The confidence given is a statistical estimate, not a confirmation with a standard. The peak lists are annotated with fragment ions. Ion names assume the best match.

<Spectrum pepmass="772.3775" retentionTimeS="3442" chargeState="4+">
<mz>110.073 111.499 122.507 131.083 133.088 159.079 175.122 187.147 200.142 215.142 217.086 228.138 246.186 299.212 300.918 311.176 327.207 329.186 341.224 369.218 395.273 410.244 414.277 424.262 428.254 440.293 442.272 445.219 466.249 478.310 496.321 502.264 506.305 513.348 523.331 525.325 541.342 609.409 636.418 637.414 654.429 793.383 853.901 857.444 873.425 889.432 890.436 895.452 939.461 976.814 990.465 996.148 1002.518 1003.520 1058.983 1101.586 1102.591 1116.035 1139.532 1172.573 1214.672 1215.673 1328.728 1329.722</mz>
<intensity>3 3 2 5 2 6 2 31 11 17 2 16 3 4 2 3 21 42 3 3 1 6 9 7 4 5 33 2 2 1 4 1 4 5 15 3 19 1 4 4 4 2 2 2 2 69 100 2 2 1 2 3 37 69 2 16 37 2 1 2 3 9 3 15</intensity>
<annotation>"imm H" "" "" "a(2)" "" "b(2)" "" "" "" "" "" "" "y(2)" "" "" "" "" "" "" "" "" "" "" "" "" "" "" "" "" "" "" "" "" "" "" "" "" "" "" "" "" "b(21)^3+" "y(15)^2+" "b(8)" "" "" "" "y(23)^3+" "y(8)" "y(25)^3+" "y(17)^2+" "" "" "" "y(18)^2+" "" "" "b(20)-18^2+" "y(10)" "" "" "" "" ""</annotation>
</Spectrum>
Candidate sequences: {"TGN(deam)EDLIILHC(cam)LPAFHDAETEYGQDVK": "30%", "anything else": "70%"}
Observed mass: 3085.481 Da

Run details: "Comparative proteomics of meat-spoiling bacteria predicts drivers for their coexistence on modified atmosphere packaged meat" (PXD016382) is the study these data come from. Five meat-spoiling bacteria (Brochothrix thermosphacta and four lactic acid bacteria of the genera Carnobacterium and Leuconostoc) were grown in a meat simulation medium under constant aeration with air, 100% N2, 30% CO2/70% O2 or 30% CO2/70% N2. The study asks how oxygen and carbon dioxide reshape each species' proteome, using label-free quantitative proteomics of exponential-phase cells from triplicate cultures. Proteolytic enzyme: trypsin. Fragment spectra were generated by HCD and measured on Q Exactive HF-X.